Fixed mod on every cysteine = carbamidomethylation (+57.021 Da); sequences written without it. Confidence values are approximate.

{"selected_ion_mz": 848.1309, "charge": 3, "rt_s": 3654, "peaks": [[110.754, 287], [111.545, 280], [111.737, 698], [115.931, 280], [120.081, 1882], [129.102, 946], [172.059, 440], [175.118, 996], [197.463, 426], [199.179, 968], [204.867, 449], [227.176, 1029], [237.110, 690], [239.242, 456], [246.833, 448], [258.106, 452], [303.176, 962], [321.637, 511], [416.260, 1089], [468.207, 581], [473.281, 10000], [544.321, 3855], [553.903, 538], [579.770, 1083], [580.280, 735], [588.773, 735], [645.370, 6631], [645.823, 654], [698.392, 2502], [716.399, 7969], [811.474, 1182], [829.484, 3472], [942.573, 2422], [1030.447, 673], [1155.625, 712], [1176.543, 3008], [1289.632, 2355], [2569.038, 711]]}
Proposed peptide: (+42.01)-LRKLDEQQEFSAIILATAGLQR 90%
Bond coverage: 9 of 21
From protein: Porphobilinogen deaminase (HMBS, P08397)
Protein's organism: Homo sapiens
Annotated peaks: 473.281 y4 | 716.399 y7 | 645.370 y6 | 544.321 y5 | 829.484 y8 | 698.392 y7-H2O | 942.573 y9 | 120.081 Imm-F | 811.474 y8-H2O | 416.260 y3 | 227.176 internal II | 175.118 y1 | 199.179 internal II-CO | 303.176 y2 | 258.106 internal EQ

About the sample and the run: Taxon: Homo sapiens. Protein digestion was performed with trypsin. Fragmentation by HCD.